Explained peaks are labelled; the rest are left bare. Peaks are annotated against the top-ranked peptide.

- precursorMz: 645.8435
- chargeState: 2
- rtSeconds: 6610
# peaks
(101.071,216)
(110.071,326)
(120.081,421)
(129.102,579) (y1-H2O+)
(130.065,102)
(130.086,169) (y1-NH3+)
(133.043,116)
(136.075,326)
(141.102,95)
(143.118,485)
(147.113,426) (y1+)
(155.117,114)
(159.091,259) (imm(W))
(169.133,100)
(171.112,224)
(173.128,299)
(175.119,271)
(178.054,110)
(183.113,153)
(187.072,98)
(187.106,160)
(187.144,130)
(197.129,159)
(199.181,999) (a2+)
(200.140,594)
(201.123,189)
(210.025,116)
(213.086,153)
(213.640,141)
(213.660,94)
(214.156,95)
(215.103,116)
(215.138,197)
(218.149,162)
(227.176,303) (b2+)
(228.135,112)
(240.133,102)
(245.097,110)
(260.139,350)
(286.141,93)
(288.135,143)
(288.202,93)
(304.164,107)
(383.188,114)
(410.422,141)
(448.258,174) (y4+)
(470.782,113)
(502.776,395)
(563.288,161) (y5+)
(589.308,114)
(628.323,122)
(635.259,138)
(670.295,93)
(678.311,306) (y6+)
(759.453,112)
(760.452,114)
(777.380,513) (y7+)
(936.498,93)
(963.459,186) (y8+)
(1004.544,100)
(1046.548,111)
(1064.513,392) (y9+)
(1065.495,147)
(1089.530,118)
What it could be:
1. LITWVDDAMVK: 99%
Theoretical neutral mass: 1289.6690 Da | Precursor mass error: +2.7 ppm | Backbone bonds with an ion: 7 of 10 | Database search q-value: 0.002 | Observed mass: 1289.672 Da

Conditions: The sample was taken from Dreissena rostriformis bugensis. Quagga mussels (Dreissena bugensis) were exposed for nine days to microplastic particles of polyamide, polyethylene terephthalate, polystyrene or polylactic acid, or to ground mussel shell as a natural particle control. Behaviour, antioxidant enzyme activity and the digestive gland proteome were compared between exposure groups. Sample conditions: material: digestive gland. Protein cleavage by trypsin. MS instrument: Q Exactive HF-X.